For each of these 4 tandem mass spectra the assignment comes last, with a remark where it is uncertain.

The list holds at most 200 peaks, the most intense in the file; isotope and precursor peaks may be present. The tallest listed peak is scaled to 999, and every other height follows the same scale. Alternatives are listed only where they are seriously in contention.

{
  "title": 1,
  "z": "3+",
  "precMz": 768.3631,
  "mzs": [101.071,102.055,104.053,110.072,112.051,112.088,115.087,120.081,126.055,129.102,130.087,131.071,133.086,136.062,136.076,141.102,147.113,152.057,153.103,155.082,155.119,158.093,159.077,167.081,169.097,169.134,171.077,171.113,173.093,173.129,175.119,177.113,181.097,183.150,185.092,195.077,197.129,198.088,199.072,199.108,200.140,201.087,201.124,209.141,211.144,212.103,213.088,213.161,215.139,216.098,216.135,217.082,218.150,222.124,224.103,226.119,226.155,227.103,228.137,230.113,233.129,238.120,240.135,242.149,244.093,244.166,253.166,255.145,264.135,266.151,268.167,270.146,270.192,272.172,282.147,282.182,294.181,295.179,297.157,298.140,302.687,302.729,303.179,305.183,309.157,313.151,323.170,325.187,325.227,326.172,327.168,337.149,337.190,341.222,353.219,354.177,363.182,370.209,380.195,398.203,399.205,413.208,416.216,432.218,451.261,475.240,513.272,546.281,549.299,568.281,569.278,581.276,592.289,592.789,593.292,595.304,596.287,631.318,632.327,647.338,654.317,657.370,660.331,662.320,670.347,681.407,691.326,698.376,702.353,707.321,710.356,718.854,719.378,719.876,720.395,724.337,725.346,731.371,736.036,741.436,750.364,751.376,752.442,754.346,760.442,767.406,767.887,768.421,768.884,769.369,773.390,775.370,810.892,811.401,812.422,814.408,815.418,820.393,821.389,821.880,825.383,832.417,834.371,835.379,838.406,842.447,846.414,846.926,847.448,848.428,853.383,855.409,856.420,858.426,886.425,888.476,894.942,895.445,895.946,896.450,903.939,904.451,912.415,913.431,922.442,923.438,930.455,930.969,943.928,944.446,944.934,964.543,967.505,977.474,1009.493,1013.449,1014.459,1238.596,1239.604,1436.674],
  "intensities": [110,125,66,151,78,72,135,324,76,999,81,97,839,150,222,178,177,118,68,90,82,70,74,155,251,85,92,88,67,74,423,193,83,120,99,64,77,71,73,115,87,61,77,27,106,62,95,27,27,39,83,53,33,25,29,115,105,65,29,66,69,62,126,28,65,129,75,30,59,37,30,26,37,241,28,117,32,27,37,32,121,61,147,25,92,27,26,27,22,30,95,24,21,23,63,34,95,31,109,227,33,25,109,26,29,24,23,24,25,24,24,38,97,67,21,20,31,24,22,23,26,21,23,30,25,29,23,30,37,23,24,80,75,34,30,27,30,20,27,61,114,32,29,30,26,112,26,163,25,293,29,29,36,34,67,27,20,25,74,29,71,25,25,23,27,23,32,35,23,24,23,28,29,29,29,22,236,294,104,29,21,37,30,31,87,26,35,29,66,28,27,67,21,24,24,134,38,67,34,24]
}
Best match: ESKAPALAES[Phospho]PKTSYTEEQR with an M+1 precursor 0.90
Cleavages seen: 12 of 19
Protein match: Polarized growth protein Boi2 (NCU06648, Q7S7I3)
Organism: Neurospora crassa
Stretches of unproven order: E1-S2, A6-S10, P11-K12, T16-E17
Peaks accounted for: immonium Q at 101.071, a1 at 102.055, immonium R-NH3 at 112.088, immonium Y at 136.076, y1-NH3 at 158.093, b3++ at 173.093, y1 at 175.119, b2-H2O at 199.072, b2 at 217.082, y2 at 303.179, b3-H2O at 327.168, b4-H2O at 398.203, b4-H2O isotope at 399.205, b4 at 416.216, y3 at 432.218, b5 at 513.272, y11-H3PO4++ at 654.317, y5 at 662.320, y13-H3PO4++ at 754.346, y14-H3PO4++ at 810.892, y14-H3PO4++ isotope at 811.401, y6 at 825.383, y15-H3PO4++ at 846.414, y16-H3PO4++ at 894.942, y16-H3PO4++ isotope at 895.445, y16-H3PO4++ 2nd isotope at 895.946, y16-H3PO4++ 3rd isotope at 896.450, y7 at 912.415, y17-H3PO4++ at 930.455, y16++ at 943.928, y8 at 1013.449, y8 isotope at 1014.459, y10 at 1238.596, y10 isotope at 1239.604, y12-H3PO4 at 1436.674

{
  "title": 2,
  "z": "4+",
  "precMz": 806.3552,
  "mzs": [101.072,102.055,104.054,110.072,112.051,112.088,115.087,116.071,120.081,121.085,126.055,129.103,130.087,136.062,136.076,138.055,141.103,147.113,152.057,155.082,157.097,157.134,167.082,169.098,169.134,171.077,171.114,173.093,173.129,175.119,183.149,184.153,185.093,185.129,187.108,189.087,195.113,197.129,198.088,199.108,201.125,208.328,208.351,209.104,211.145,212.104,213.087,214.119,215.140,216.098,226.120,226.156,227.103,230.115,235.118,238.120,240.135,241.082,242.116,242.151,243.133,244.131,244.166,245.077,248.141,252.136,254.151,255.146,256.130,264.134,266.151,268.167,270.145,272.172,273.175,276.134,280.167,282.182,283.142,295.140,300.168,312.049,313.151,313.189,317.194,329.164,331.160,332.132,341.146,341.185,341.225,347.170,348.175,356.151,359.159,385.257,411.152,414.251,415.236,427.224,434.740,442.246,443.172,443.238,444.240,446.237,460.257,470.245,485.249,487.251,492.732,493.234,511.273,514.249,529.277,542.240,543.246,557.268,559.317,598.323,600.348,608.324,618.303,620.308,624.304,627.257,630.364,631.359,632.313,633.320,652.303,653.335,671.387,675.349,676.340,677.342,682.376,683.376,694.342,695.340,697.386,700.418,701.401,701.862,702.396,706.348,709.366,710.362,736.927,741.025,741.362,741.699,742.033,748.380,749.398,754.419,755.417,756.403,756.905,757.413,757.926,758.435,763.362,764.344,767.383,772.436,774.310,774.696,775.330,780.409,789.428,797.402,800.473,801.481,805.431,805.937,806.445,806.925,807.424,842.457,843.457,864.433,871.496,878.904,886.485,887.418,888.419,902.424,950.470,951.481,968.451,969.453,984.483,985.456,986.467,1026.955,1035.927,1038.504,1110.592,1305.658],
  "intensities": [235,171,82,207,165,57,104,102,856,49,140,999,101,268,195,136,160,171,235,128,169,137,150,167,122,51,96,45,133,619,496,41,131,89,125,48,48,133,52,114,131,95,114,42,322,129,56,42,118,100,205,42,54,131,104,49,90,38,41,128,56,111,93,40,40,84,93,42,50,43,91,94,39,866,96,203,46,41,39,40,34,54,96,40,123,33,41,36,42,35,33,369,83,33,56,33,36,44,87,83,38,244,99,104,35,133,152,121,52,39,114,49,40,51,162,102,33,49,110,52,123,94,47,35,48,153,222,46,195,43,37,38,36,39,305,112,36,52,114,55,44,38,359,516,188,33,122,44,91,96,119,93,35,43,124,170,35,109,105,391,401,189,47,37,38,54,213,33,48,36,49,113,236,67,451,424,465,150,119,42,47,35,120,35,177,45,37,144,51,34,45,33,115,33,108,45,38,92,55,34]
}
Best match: GVSDKPVAPEEMSPHPDDT[Phospho]PAPLFSTS[Phospho]PR with an M+1 precursor 0.35 / GVSDKPVAPEEMS[Phospho]PHPDDTPAPLFSTS[Phospho]PR with an M+1 precursor 0.35 / GVSDKPVAPEEMSPHPDDT[Phospho]PAPLFS[Phospho]TSPR with an M+1 precursor 0.05 / GVSDKPVAPEEMS[Phospho]PHPDDTPAPLFS[Phospho]TSPR with an M+1 precursor 0.05
Peaks accounted for (first sequence): immonium E at 102.055, immonium M at 104.054, immonium H at 110.072, immonium R-NH3 at 112.088, immonium F at 120.081, immonium F isotope at 121.085, a2 at 129.103, b2 at 157.097, y1 at 175.119, b3-H2O at 226.120, b3 at 244.131, y2-NH3 at 255.146, PAP internal at 266.151, PVA internal at 268.167, y2 at 272.172, y2 isotope at 273.175, APL internal at 282.182, a4 at 331.160, b4-H2O at 341.146, DKP internal at 341.185, b4 at 359.159, y4-H3PO4 at 442.246, b5 at 487.251, y8++ at 492.732, y8++ isotope at 493.234, y5-H3PO4 at 529.277, y11-H3PO4++ at 618.303, y5 at 627.257, y6-H3PO4 at 676.340, y6-H3PO4 isotope at 677.342, b7 at 683.376, b8 at 754.419, b8 isotope at 755.417, y6 at 774.310, y7-H3PO4 at 789.428, b17-NH3++ at 878.904, y8-H3PO4 at 886.485, y7 at 887.418, y7 isotope at 888.419

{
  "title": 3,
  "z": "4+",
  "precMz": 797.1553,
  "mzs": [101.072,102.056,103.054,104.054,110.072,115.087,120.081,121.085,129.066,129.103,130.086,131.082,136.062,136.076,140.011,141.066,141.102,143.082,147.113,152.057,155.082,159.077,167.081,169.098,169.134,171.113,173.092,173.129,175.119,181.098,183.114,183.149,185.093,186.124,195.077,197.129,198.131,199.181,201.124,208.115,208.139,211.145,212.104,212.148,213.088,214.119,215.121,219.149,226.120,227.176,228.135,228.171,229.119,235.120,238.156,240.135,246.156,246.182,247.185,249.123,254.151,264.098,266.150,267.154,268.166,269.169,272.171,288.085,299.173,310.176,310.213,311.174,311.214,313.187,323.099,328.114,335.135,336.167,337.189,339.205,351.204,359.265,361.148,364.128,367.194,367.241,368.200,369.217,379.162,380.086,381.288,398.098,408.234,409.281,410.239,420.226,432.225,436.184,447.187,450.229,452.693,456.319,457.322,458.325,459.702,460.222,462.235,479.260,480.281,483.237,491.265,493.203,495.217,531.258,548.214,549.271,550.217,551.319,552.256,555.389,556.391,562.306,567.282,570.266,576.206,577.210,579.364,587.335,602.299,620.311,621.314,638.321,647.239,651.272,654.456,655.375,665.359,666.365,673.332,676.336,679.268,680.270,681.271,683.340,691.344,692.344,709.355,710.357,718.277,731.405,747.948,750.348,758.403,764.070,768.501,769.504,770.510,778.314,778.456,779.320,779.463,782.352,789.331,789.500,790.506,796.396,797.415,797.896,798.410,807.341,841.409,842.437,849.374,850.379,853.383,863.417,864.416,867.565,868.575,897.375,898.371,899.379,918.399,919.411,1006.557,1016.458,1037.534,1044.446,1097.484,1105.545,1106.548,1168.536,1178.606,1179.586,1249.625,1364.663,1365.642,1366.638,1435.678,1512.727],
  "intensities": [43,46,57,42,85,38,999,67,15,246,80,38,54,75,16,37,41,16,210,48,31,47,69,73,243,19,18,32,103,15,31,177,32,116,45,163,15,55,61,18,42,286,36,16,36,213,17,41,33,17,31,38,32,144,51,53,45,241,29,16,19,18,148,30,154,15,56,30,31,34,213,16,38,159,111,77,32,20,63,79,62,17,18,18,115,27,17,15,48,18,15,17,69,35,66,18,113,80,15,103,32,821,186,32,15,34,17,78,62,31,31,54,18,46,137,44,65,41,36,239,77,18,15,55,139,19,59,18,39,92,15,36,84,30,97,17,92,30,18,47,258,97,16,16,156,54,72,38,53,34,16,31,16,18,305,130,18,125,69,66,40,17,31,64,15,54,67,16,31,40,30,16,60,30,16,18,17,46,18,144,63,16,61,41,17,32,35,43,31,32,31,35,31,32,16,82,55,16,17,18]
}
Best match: ETS[Phospho]PVAAAPVATVPHTFSPDDFVNVVPIVK with an M+1 precursor 0.75 / ET[Phospho]SPVAAAPVATVPHTFSPDDFVNVVPIVK with an M+1 precursor 0.15
Protein match: Clustered mitochondria protein homolog (clu1, Q7RY84)
Organism: Neurospora crassa
Peaks accounted for (first sequence): a1 at 102.056, immonium H at 110.072, immonium F at 120.081, immonium F isotope at 121.085, y1-H2O at 129.103, y1-NH3 at 130.086, y1 at 147.113, b2-H2O at 213.088, AAA internal at 214.119, AAA internal isotope at 215.121, y2-H2O at 228.171, AAP internal at 240.135, y2 at 246.182, y2 isotope at 247.185, PVA internal at 268.166, PVA internal isotope at 269.169, VPI internal at 310.213, AAAP internal at 311.174, VPI internal isotope at 311.214, VNV internal at 313.187, PDD internal at 328.114, PHT internal at 336.167, PVAA internal at 339.205, y3 at 359.265, S[Phospho]PV internal at 364.128, PVAT internal at 369.217, b3-H2O at 380.086, b3 at 398.098, VVPI internal at 409.281, NVVP internal at 410.239, FSPD internal at 447.187, y4 at 456.319, y4 isotope at 457.322, y4 2nd isotope at 458.325, PHTF internal at 483.237, y5 at 555.389, y5 isotope at 556.391, b6-H3PO4 at 567.282, PHTFS internal at 570.266, b5-H2O at 576.206, b5-H2O isotope at 577.210, b7-H3PO4 at 638.321, b6-H2O at 647.239, y6 at 654.456, b8-H3PO4 at 709.355, b8-H3PO4 isotope at 710.357, b7-H2O at 718.277, y7 at 768.501, y7 isotope at 769.504, y7 2nd isotope at 770.510, y8 at 867.565, y8 isotope at 868.575

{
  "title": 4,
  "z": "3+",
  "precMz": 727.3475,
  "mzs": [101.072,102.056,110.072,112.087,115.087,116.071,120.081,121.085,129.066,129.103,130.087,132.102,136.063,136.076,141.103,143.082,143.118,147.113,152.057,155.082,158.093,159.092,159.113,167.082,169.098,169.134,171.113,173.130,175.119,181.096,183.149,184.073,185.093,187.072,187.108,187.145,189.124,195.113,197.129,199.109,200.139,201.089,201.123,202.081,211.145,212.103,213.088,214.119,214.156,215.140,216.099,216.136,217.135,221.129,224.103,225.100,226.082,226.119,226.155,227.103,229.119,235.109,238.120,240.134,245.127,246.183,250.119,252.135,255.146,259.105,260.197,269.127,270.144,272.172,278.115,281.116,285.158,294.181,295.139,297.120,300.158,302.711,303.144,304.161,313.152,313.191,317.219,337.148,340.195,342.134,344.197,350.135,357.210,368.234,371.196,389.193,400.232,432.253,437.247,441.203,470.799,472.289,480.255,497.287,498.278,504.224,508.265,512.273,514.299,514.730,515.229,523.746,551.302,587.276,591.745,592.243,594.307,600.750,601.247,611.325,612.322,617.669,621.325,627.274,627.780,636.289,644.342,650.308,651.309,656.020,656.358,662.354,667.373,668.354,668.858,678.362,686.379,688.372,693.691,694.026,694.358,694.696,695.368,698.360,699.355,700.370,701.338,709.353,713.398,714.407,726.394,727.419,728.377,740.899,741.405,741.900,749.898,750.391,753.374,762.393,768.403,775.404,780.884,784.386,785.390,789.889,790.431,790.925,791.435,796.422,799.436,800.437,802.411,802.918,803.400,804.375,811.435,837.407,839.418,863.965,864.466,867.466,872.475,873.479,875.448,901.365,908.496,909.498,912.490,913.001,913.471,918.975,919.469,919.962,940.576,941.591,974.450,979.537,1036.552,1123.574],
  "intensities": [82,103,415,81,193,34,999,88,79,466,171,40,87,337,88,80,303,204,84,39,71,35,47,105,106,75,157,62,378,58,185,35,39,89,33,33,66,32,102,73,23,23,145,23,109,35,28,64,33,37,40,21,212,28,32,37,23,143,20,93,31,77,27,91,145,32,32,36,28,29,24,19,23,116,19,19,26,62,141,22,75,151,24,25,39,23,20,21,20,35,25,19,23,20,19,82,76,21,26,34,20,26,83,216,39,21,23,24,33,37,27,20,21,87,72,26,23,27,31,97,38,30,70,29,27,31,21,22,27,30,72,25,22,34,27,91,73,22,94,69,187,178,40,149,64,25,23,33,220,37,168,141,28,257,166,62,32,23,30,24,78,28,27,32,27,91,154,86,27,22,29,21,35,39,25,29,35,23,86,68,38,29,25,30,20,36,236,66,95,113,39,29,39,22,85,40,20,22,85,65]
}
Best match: YRS[Phospho]PTFSHSGAPLSNPPAGR with an M+1 precursor 0.60 / YRSPTFS[Phospho]HSGAPLSNPPAGR with an M+1 precursor 0.05
Peaks accounted for (first sequence): immonium H at 110.072, immonium R-NH3 at 112.087, immonium F at 120.081, immonium F isotope at 121.085, immonium Y at 136.076, y1-NH3 at 158.093, y1 at 175.119, SGA internal at 216.099, GAP internal at 226.119, b2-NH3 at 303.144, SGAP internal at 313.152, b3-H3PO4 at 389.193, y4 at 400.232, y5-NH3 at 480.255, y5 at 497.287, b11-H3PO4++ at 587.276, b10-H2O++ at 591.745, b10-H2O++ isotope at 592.243, y6-NH3 at 594.307, b10++ at 600.750, b10++ isotope at 601.247, y6 at 611.325, prec-H3PO4+++ at 694.358, prec-H3PO4+++ isotope at 694.696, y7 at 698.360, y16-NH3++ at 789.889, y8 at 811.435, b7-H2O at 901.365, y9 at 908.496, y9 isotope at 909.498, b18++ at 974.450, y10 at 979.537, y11 at 1036.552, y12 at 1123.574

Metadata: The analysed material came from Neurospora crassa. The protein sample was treated with trypsin for digestion. Acquisition instrument: Q Exactive.